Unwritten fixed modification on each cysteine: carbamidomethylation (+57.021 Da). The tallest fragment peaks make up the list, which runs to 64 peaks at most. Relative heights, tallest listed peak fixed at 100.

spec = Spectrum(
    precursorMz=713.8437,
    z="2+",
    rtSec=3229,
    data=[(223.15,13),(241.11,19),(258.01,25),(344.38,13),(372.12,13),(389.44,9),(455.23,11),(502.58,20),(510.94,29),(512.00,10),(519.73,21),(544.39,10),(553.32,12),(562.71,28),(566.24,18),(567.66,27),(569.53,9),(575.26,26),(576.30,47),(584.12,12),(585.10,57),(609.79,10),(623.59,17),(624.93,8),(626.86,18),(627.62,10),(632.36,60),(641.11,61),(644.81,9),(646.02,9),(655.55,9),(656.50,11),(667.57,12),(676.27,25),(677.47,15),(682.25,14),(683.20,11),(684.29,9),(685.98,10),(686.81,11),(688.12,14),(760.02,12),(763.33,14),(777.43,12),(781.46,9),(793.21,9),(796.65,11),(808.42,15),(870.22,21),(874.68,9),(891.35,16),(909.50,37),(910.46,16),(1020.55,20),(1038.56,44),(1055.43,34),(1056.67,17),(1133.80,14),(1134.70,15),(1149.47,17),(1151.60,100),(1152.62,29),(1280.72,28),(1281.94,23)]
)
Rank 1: [Acetyl]-TDIGKHNTEIEQ - 0.99
Monoisotopic mass: 1425.6736 Da
Error: -0.5 ppm
Matched intensity: 42%
Backbone bonds with an ion: 7 of 11
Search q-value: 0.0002
Protein match: Protein YIP4 (SPAC644.13c, Q9P6P8)
Observed mass: 1425.673 Da
Order not shown by the fragments: T1-D2, G4-N7
What each peak is: y3 389.44, y9 1055.43, y10²⁺ 585.10, b3 372.12, b7 808.42, b8 909.50, b9 1038.56, b10 1151.60, b10²⁺ 576.30, b11 1280.72, b11²⁺ 641.11, b2-H2O 241.11, b9-H2O 1020.55, a3 344.38, b8 iso1 910.46, b10 iso1 1152.62

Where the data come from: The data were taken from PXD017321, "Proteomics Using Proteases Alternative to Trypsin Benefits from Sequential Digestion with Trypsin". In terms of species, the sample is from Schizosaccharomyces pombe OY26. The sample: strain: oy26; material: whole cell lysate; extract: in-gel digest with AspN. Digest: Asp-N. Spectra were acquired by CID fragmentation; the instrument was LTQ Orbitrap Elite. MS2 resolution: low (0.5 m/z tolerance).